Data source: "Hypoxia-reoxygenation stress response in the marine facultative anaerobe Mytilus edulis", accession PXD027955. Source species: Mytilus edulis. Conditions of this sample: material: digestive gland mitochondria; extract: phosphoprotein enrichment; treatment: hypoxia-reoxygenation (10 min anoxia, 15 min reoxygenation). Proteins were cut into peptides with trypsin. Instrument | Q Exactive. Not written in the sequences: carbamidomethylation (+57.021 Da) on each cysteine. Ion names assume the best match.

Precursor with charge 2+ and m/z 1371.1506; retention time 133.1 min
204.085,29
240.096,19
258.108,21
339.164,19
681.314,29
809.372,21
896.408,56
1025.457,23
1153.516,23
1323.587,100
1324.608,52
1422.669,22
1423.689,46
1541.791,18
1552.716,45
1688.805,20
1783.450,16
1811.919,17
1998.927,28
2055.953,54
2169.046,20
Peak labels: y7 at 681.31 | y9 at 809.37 | y10 at 896.41 | y11 at 1025.46 | y14 at 1324.61 | y15 at 1423.69 | y16 at 1552.72 | y20 at 1998.93 | y21 at 2055.95 | y22 at 2169.05 | b2 at 258.11 | b2-H2O at 240.10 | b3-H2O at 339.16
Candidate peptides:
1. EQVESLGGEFLEVGIQ[Deamidated]ESGAGEGGYAK (prob. 45%)
Precursor neutral mass: 2740.287 Da